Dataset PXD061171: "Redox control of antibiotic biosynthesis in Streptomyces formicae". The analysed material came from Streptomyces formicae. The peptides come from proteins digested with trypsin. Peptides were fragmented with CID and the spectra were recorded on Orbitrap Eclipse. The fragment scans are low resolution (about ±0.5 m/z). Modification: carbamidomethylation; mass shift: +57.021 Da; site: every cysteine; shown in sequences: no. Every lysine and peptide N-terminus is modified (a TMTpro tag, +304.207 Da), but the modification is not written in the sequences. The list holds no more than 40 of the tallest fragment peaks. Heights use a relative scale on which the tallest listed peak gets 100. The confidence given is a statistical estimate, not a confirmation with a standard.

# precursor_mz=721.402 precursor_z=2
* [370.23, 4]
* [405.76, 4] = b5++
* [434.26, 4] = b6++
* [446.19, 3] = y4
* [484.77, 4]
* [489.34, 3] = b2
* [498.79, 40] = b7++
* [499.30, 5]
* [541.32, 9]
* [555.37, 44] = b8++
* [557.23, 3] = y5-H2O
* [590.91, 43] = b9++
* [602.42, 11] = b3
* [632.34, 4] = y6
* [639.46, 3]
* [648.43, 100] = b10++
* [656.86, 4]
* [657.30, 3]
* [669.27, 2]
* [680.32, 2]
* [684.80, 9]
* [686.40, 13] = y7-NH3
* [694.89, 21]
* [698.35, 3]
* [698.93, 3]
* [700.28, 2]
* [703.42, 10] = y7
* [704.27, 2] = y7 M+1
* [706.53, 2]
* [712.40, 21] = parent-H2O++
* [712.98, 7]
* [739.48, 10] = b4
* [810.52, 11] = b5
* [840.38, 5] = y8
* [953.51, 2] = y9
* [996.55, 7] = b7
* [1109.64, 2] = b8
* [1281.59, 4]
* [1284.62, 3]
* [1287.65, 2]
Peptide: ALLHAGEIADQ
Conf.: near certain, 99%
Modified residues: only the fixed ones; Theoretical neutral mass: 1440.7897 Da; Intensity explained: 79%; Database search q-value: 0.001; Neutral mass: 1440.789 Da; Order not fixed by the main ion series: A1-L2